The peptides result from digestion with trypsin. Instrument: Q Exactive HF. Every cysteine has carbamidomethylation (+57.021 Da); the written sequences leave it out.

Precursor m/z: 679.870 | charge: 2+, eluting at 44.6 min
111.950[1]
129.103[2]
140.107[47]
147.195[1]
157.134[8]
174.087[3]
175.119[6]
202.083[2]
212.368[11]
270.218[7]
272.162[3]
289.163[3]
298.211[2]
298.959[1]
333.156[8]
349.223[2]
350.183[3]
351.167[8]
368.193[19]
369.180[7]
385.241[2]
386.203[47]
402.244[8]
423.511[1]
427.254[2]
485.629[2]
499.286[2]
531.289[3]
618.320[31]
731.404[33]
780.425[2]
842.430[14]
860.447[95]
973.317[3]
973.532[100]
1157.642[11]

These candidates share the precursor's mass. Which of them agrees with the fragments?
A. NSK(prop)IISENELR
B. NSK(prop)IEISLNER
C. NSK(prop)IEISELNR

C = NSK(prop)IEISELNR.

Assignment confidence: highly likely
Labelled peaks: 174.087 (a2) | 175.119 (y1) | 202.083 (b2) | 270.218 (int K(prop)I-CO) | 272.162 (int SK(prop)) | 289.163 (y2) | 298.211 (int K(prop)I) | 368.193 (b3-H2O) | 369.180 (b3-NH3) | 386.203 (b3) | 402.244 (y3) | 427.254 (int K(prop)IE) | 499.286 (b4) | 531.289 (y4) | 618.320 (y5) | 731.404 (y6) | 842.430 (y7-H2O) | 860.447 (y7) | 973.532 (y8) | 1157.642 (y9)